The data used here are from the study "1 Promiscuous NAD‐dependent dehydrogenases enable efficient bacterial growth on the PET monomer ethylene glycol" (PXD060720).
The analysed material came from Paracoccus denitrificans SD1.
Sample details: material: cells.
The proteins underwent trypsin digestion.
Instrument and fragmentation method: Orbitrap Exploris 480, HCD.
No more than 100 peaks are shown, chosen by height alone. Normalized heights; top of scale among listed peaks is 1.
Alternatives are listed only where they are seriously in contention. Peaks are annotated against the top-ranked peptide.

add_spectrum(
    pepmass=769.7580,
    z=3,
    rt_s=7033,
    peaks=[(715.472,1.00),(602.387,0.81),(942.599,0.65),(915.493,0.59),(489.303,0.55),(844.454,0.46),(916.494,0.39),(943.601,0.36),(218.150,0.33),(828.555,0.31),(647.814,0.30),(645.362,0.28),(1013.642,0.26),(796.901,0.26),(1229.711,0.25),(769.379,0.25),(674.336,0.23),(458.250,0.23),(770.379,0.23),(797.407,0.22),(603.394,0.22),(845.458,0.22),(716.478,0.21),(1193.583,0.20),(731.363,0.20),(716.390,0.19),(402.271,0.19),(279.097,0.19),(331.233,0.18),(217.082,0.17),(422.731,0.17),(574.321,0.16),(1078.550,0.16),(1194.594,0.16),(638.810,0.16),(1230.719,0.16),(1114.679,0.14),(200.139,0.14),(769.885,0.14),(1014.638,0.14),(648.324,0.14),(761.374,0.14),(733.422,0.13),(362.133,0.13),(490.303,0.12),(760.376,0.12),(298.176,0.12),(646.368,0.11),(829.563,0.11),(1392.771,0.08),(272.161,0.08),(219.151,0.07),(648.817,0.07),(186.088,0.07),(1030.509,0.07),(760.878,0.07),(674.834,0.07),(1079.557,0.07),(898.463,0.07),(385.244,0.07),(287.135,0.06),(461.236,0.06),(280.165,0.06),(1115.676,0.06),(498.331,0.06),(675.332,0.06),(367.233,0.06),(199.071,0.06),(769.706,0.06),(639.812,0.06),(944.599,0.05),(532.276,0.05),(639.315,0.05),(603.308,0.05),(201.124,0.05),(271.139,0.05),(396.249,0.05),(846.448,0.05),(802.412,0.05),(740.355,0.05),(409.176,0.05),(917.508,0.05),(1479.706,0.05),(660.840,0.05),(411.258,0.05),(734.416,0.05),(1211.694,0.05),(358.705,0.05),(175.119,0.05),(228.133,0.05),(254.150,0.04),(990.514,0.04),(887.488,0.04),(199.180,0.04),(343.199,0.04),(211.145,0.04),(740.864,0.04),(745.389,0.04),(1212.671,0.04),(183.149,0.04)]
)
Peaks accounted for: y(2) +AK 218.15, y(3) +I 331.23, y(4) +A 402.27, y(5) +S 489.30, y(6) +L 602.39, y(7) +L 715.47, y(8) +L 828.56, y(9) +N 942.60, y(10) +A 1013.64, y(11) +T 1114.68, y(12) +D 1229.71, y(13) +Y 1392.77, b(2) +LP 211.15, b(3) +S 298.18, b(4) +L 411.26, b(5) +Y 574.32, b(6) +A 645.36, b(7) +A 716.39, b(8) +Q 844.45, b(9) +A 915.49, b(10) +Y 1078.55, b(11) +D 1193.58, b(14) +TAN 1479.71, y(2)-18 200.14, y(2)-17 201.12, y(4)-17 385.24, y(12)-18 1211.69, y(12)-17 1212.67, b(3)-18 280.17, b(9)-17 898.46, a(2) 183.15, internal AN 186.09, internal DT-18 199.07, internal DT 217.08, internal NL 228.13, internal LSA-18 254.15, internal AAQ 271.14, internal LSA 272.16, internal YD 279.10, internal TAN 287.14, internal SAIA 343.20, internal PSLY 461.24, internal PSLYA 532.28, y(2) M+1 219.15, y(5) M+1 490.30, y(6) M+1 603.39, b(6) M+1 646.37, y(7) M+1 716.48, y(8) M+1 829.56, b(8) M+1 845.46, b(9) M+1 916.49, y(9) M+1 943.60, y(9) M+2 944.60, y(10) M+1 1014.64, b(10) M+1 1079.56, y(11) M+1 1115.68, b(11) M+1 1194.59, y(12) M+1 1230.72
Sequences that fit:
1. LPSLYAAQAYDTANLLLSAIAK (confidence 0.85)
2. PLSLYAAQAYDTANLLLSAIAK (confidence 0.10)
Two adjacent residues could be the other way round.
Mods: none; Error: -0.0 ppm; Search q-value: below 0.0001; Protein match: Amino acid/amide ABC transporter substrate-binding protein, HAAT family (Pden_5095, A1BCB1); Protein positions: 289-310